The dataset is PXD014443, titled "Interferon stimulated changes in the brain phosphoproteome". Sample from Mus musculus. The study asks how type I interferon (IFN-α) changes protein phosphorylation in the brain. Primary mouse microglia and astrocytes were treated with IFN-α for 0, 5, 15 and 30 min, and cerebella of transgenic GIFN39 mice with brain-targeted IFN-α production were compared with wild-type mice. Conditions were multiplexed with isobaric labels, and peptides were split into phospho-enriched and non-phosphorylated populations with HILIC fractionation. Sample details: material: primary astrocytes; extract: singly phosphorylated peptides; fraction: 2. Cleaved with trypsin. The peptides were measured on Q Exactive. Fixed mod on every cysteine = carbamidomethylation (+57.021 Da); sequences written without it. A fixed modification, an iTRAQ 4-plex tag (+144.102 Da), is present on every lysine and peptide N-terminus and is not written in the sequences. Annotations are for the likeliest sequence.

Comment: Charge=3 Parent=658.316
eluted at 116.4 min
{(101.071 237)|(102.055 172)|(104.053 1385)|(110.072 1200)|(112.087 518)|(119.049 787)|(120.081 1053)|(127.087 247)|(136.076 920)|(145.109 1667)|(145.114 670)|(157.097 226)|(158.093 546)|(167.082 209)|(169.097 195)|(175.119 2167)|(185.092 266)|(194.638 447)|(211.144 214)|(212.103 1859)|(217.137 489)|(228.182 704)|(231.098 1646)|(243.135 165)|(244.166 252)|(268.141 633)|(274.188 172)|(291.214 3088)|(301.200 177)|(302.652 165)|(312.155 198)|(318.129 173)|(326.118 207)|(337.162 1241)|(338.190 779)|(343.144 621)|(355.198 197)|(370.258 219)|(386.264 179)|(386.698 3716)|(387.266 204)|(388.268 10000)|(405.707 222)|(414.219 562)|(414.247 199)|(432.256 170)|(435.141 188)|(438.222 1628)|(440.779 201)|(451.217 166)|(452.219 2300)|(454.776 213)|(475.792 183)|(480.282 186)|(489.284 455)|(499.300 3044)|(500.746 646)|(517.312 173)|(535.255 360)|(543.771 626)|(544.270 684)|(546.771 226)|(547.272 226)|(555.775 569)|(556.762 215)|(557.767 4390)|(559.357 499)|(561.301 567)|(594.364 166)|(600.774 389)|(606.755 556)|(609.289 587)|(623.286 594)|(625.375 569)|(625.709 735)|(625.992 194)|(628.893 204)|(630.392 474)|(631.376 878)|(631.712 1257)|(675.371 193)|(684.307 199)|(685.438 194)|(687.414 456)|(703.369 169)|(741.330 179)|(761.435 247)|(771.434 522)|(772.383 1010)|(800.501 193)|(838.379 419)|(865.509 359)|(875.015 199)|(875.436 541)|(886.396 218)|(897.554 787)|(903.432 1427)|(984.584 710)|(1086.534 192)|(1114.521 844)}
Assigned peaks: y_1 (291.214), y_2 (388.268), y_2++ (194.638), y_3 (517.312), y_4 (630.392), y_5 (761.435), b_3 (547.272), b_4++ (302.652), b_5 (703.369), b_9++ (606.755), y_1-NH3 (274.188), y_2-H2O (370.258), y_3-H2O (499.300), y_8-NH3 (1086.534), y_8-NH3++ (543.771), b_6-H3PO4 (772.383), b_6-H3PO4++ (386.698), b_7-H3PO4 (903.432), b_7-H3PO4++ (452.219), b_8-H3PO4++ (500.746), b_9-H3PO4 (1114.521), b_9-H3PO4++ (557.767), b_10-H3PO4++ (623.286), a_5 (675.371), int GV (157.097), int PN (212.103), int LE (243.135), int MPN (343.144), imm. E (102.055), imm. M (104.053), imm. R-NH3 (112.087), whole tag (145.109), y_8-NH3++ isotope (544.270)
Peptide candidates:
* MDRGVS[+79.9663]MPNMLEPK 0.99
Modified residues: phosphorylation on S6
Molecular formula: C74[13C]6H138N21[15N]2O26PS3
Calculated monoisotopic mass: 1971.9225 Da
Share of listed intensity explained: 56%
Bond coverage: 8 of 13
Order taken from the database: M1-R3, S6-N9